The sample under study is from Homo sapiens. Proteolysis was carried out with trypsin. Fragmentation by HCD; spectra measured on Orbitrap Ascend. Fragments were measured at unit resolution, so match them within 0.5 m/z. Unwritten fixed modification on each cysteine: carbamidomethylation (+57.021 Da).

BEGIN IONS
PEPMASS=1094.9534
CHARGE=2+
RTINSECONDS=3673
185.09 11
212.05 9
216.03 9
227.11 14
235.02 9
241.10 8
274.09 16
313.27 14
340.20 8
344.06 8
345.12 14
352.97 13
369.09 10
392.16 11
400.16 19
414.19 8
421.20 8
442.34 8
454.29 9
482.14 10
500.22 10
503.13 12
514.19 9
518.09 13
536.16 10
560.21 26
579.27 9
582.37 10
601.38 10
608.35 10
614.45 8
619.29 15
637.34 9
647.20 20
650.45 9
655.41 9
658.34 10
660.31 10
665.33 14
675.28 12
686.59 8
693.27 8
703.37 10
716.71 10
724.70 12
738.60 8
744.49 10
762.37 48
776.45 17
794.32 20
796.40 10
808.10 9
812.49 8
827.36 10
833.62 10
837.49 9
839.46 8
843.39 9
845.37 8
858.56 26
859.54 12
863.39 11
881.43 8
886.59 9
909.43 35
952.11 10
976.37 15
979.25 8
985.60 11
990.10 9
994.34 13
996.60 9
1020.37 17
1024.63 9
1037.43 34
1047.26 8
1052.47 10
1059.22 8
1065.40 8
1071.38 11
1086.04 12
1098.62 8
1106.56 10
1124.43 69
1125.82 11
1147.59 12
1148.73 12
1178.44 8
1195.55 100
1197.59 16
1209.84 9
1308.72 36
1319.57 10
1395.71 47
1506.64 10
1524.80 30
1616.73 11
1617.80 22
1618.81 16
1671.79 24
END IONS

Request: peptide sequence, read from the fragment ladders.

The neutral mass calculated from the precursor m/z 1094.9534 and charge 2+ is 2187.892 Da.

y series read C-terminus first; origin at water plus a proton (19.018):
y? 313.27: +294.25 = tentatively F + F, or F + M(+15.99), or M + Y, or M(+15.99) + M(+15.99), order unknown
y? 400.16: +86.89 = S
y? 560.21: +160.05 = C(+57.02)
y? 675.28: +115.07 = D
y? 762.37: +87.09 = S
y? 909.43: +147.06 = F
y? 1037.43: +128.00 = K/Q
y? 1124.43: +87.00 = S
y? 1195.55: +71.12 = A
y? 1308.72: +113.17 = L/I
y? 1395.71: +86.99 = S
y? 1524.80: +129.09 = E
y? 1671.79: +146.99 = F
Delta (MH+ - last y): 517.11 = a gap, not read here

The b series goes from the N-terminus, and its starting value is a proton (1.007):
b? 274.09: +273.08 = tentatively C(+57.02) + L/I, or S + W, order unknown
b? 518.09: +244.00 = tentatively D + E, or F + P, or L/I + M, or M(+15.99) + P, order unknown
b? 665.33: +147.24 = F
b? 794.32: +128.99 = E
b? 881.43: +87.11 = S
b? 994.34: +112.91 = L/I
b? 1065.40: +71.06 = A

Combined: <273.08><244.00>FESLAS(K/Q)FSDCS<294.25>. These steps give only the mass of each gap. L = Leu or Ile.

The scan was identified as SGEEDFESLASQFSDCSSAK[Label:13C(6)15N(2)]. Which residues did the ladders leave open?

- SGE: calculated 273.096, observed 273.08
- ED: calculated 244.070, observed 244.00
- SAK[Label:13C(6)15N(2)]: calculated 294.178, observed 294.25
Total: 2187.899 Da calculated, 2187.892 Da from the precursor.

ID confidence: 99%
Fragment assignments: [(313.27, "y3"), (400.16, "y4"), (560.21, "y5"), (675.28, "y6"), (762.37, "y7"), (909.43, "y8"), (1037.43, "y9"), (1124.43, "y10"), (1195.55, "y11"), (1308.72, "y12"), (1395.71, "y13"), (1524.80, "y14"), (1671.79, "y15"), (274.09, "b3"), (518.09, "b5"), (665.33, "b6"), (794.32, "b7"), (881.43, "b8"), (994.34, "b9"), (1065.40, "b10"), (658.34, "y6-NH3"), (500.22, "b5-H2O"), (647.20, "b6-H2O"), (863.39, "b8-H2O"), (976.37, "b9-H2O"), (637.34, "a6"), (1086.04, "p-H2O^2+")]